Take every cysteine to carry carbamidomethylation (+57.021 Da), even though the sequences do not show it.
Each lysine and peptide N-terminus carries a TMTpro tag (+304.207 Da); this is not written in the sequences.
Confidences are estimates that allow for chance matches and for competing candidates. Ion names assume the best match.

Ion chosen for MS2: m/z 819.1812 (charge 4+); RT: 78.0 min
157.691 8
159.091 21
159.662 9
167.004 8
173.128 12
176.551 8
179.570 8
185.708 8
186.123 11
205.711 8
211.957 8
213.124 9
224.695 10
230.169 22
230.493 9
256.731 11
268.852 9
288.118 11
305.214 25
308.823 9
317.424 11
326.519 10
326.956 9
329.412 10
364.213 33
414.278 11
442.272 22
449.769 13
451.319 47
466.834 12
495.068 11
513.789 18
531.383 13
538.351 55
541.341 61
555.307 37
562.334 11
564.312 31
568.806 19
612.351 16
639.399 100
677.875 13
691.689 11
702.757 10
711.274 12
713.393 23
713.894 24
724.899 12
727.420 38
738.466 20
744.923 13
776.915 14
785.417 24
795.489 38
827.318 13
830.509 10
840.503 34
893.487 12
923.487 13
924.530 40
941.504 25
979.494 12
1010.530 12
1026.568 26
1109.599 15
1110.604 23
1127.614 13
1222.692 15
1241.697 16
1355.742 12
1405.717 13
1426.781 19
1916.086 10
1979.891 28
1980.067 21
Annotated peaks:
159.091 → imm W
288.118 → internal GET
305.214 → intact tag
364.213 → b3^2+
414.278 → a1
442.272 → b1
451.319 → y1
513.789 → b6^2+
538.351 → y2
541.341 → b2
555.307 → b7-H2O^2+
564.312 → b7^2+
639.399 → y3
677.875 → b9^2+
713.393 → b10^2+
713.894 → b10^2+ isotope
727.420 → b3
738.466 → y4
785.417 → b12^2+
795.489 → y5
840.503 → b4
924.530 → y6
1026.568 → b6
1109.599 → b7-H2O
1127.614 → b7
1222.692 → b8-H2O
Candidates, best first:
1. HVWLGETINAGSQFEYNVEGVTSK - very strong
Modifications: only the fixed ones; Theoretical neutral mass: 3272.6963 Da; Precursor mass error: -0.2 ppm; Protein match: Collagen alpha-2(I) chain (COL1A2, P08123); Position in protein: 1225-1248; Species: Homo sapiens; Measured neutral mass: 3272.696 Da; Order not fixed by the main ion series: G5-E6, I8-N9, G11-S12, Q13-V18

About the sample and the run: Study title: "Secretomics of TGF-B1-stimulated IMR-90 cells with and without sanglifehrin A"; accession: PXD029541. Biological source: Homo sapiens. Recorded for this sample: strain: IMR-90; material: lung fibroblast culture supernatant (secretome); method: TMT multiplexed, Orbitrap Fusion Lumos; extract: tryptic peptides. Peptides were produced with trypsin as the protease.